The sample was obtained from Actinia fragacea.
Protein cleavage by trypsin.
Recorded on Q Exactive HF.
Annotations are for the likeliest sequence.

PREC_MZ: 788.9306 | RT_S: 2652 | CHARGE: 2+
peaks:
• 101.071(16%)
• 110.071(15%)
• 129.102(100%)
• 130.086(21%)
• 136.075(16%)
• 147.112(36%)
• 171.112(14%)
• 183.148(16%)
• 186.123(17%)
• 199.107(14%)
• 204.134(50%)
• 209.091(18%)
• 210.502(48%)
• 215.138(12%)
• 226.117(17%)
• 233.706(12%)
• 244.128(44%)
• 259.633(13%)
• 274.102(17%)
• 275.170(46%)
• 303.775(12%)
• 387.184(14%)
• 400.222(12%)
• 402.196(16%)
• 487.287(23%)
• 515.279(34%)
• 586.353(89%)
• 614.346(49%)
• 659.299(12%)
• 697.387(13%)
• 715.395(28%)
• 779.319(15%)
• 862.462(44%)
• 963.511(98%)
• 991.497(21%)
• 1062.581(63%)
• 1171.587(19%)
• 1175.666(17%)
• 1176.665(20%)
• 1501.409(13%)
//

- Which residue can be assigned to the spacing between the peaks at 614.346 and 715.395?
  Observed difference: 101.049. Matching residue: threonine (T). Residue mass: 101.048.

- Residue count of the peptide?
  A total of 15 residues.

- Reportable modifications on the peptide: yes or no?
  No, none to report.

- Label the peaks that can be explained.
  129.102: y1-H2O
130.086: y1-NH3
147.112: y1
171.112: int PT-CO
186.123: y2-H2O
199.107: int PT
204.134: y2
215.138: int TL
226.117: b2-H2O
244.128: b2
274.102: int DSA
275.170: y3
387.184: int DSAL
402.196: b4
487.287: a5
515.279: b5
586.353: y6
614.346: b6
697.387: b7-H2O
715.395: b7
862.462: b8
963.511: y9
991.497: b9
1062.581: y10
1171.587: b11-H2O
1175.666: y11
1176.665: y11 M+1

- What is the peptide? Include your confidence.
  KDSALVTFEPTLAGK, 99%